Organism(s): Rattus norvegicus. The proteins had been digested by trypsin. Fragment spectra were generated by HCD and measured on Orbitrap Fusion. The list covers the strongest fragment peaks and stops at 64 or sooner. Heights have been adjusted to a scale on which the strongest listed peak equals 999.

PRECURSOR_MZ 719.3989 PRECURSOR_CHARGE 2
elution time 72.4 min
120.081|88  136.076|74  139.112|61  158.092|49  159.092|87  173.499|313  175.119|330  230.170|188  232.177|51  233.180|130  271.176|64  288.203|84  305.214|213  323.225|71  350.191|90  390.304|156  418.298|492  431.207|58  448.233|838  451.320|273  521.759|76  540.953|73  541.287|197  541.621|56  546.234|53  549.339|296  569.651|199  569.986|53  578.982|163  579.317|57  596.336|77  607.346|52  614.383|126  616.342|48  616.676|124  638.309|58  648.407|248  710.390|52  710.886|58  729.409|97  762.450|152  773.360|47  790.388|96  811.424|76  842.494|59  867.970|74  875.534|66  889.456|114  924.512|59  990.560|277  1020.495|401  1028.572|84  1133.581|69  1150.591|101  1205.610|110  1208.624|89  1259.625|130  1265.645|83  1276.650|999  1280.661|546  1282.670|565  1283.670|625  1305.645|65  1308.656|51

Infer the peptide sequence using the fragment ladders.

The precursor has m/z 719.3989 and charge 2+, which gives a neutral mass of 1436.783 Da.

y series, read from the C-terminus, beginning at water plus a proton (19.018):
y1 175.119: +156.101 = R
y2 288.203: +113.084 = L/I
y3 448.233: +160.030 = C(+57.02)
y? 790.388: +342.155 = unidentified residues
y? 889.456: +99.068 = V
y? 1020.495: +131.039 = M
MH+ - last y ion: 417.30 = L/I with the terminal +304.21

b series, N-terminal residue first, counted from a proton (1.007):
b1 418.298: +417.291 = L/I with the terminal +304.21
b2 549.339: +131.041 = M
b3 648.407: +99.068 = V
b4 762.450: +114.043 = N
b5 875.534: +113.084 = L/I
b6 990.560: +115.026 = D
b7 1150.591: +160.031 = C(+57.02)
Delta (MH+ - H2O - last b): 269.19 = a gap that fits L/I + R (order open)

The matched peptide reads (+304.21)-LMVNLDC(+57.02)IR and has a calculated mass of 1436.780 Da. The ladders do not distinguish L from I.

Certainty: 99%
Fragment matches: 448.23 [y3]; 418.30 [b1]; 1020.50 [y8]; 175.12 [y1]; 549.34 [b2]; 990.56 [b6]; 648.41 [b3]; 305.21 [intact tag]; 390.30 [a1]; 762.45 [b4]; 889.46 [y7]; 1150.59 [b7]; 790.39 [y6]; 288.20 [y2]; 875.53 [b5]; 271.18 [y2-NH3]; 431.21 [y3-NH3]; 710.89 [precursor-NH3^2]; 546.23 [y4-NH3]; 710.39 [precursor-H2O^2]; 158.09 [y1-NH3]; 773.36 [y6-NH3]